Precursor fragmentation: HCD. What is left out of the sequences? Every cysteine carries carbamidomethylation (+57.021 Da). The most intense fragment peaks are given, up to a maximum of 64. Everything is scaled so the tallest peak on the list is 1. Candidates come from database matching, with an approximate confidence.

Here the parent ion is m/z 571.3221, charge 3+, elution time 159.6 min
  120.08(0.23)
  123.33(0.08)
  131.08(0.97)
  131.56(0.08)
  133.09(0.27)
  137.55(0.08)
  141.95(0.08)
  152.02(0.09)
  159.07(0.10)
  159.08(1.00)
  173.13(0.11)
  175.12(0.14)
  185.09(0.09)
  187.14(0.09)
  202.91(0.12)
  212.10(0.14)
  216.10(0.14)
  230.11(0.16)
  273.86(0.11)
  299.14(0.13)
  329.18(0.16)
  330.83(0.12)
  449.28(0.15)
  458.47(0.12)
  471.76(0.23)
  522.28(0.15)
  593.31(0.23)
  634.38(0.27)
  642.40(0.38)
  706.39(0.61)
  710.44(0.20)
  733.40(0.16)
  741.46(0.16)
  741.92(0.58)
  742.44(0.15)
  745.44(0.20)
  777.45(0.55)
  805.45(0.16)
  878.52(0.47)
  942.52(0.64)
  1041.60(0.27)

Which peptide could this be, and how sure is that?
SAASQLLVHVLALSM(+15.99)R
Chance of being right: 0.99

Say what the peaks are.
b2 (159.08), a2 (131.08), y8 (942.52), y6 (706.39), y13²⁺ (741.92), y14²⁺ (777.45), y8-CH4SO (878.52), y9 (1041.60), y11²⁺ (634.38), y5 (593.31), y8²⁺ (471.76), y14-CH4SO²⁺ (745.44), y7-CH4SO (741.46), internal SQL (329.18), b3 (230.11), y7 (805.45), y13-NH3²⁺ (733.40), y4 (522.28), b3-H2O (212.10), internal SQ (216.10), y1 (175.12), b4-H2O (299.14)